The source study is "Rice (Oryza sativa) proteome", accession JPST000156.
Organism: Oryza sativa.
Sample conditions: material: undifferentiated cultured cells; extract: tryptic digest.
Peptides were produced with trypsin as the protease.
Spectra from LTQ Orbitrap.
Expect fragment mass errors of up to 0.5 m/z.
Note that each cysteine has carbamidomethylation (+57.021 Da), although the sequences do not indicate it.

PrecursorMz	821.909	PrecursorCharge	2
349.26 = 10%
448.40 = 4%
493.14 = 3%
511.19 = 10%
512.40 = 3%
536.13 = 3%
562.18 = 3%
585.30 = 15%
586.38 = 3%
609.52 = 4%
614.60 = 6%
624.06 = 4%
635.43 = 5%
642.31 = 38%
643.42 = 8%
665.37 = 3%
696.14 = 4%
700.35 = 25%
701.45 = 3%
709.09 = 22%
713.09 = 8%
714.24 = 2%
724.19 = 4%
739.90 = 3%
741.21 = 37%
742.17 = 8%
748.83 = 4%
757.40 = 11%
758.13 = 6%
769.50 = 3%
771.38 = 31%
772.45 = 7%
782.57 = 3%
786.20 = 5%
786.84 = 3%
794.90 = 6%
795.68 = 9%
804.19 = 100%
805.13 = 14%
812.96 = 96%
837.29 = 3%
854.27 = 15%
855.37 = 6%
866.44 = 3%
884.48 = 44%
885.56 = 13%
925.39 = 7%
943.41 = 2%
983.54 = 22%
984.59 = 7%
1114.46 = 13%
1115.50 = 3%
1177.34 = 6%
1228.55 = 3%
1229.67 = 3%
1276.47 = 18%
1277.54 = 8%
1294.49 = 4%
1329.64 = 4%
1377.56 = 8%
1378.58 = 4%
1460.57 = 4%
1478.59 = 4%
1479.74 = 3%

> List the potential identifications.
EPSTNMVLADHVTTK
Certainty: confident, 99%

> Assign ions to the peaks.
y3 at 349.26, y4 at 448.40, y5 at 585.30, y6 at 700.35, y7 at 771.38, y8 at 884.48, y9 at 983.54, y10 at 1114.46, y11 at 1228.55, y12 at 1329.64, y12²⁺ at 665.37, y13²⁺ at 709.09, y14²⁺ at 757.40, b9 at 943.41, b12 at 1294.49, y8-H2O at 866.44, b5-H2O at 511.19, b6-H2O at 642.31, b7-H2O at 741.21, b8-H2O at 854.27, b9-H2O at 925.39, b12-H2O at 1276.47, b13-H2O at 1377.56, b14-H2O at 1478.59, precursor-H2O²⁺ at 812.96, y5 13C at 586.38, b6-H2O 13C at 643.42, y6 13C at 701.45, b7-H2O 13C at 742.17, y7 13C at 772.45, y8 13C at 885.56, y9 13C at 984.59, y10 13C at 1115.50, y11 13C at 1229.67

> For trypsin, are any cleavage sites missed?
No, none.